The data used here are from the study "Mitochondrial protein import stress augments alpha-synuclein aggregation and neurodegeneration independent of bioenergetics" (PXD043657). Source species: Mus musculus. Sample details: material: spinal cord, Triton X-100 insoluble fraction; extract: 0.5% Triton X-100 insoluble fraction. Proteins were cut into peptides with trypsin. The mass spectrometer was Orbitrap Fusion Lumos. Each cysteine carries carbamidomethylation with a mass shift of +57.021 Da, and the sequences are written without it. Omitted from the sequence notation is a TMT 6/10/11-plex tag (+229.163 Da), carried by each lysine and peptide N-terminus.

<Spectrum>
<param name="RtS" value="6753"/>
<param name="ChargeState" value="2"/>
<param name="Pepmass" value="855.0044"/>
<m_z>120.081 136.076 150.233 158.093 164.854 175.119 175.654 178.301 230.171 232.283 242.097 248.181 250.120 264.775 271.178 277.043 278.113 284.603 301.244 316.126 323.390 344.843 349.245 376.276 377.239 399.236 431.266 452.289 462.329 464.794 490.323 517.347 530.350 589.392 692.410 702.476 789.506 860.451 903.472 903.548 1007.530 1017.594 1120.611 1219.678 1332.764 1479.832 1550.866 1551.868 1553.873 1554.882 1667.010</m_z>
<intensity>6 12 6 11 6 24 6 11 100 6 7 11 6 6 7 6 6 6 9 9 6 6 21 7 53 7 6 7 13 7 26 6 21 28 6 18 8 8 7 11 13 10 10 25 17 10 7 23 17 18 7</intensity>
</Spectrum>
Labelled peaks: 175.12 -> y1; 692.41 -> y5; 1007.53 -> y8; 1120.61 -> y9; 1219.68 -> y10; 1332.76 -> y11; 377.24 -> b1; 490.32 -> b2; 589.39 -> b3; 702.48 -> b4; 789.51 -> b5; 903.55 -> b6; 1017.59 -> b7; 158.09 -> y1-NH3; 271.18 -> y2-NH3; 399.24 -> y3-NH3; 903.47 -> y7-NH3; 349.25 -> a1; 462.33 -> a2; 250.12 -> internal-NY-CO; 278.11 -> internal-NY; 316.13 -> internal-SNN; 120.08 -> imm F; 136.08 -> imm Y; 230.17 -> whole tag
Sequence: FIVLSNNYLQIR 99%
Precursor error: +4.0 ppm
Explained intensity: 66%
Bond coverage: 8 of 11
Species: Mus musculus
Order not shown by the fragments: Y8-I11